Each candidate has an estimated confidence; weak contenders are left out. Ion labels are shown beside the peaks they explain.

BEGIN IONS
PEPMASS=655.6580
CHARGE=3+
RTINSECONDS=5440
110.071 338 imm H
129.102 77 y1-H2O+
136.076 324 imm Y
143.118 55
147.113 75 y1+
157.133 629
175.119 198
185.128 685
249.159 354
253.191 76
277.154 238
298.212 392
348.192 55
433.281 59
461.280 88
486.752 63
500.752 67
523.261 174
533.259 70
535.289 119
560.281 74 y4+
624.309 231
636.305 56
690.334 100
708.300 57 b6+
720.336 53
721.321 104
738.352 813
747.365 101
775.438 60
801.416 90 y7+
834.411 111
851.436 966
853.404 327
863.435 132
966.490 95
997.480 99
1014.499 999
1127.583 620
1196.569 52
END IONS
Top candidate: PTNMTYITNQAAVHFEK, probability 50%
Observed mass: 1963.952 Da

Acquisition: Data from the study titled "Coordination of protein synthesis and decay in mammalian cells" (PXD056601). Origin (species): Mus musculus. Proteins were subjected to digestion with trypsin. The mass spectrometer used was Orbitrap Exploris 480, with HCD as the fragmentation method.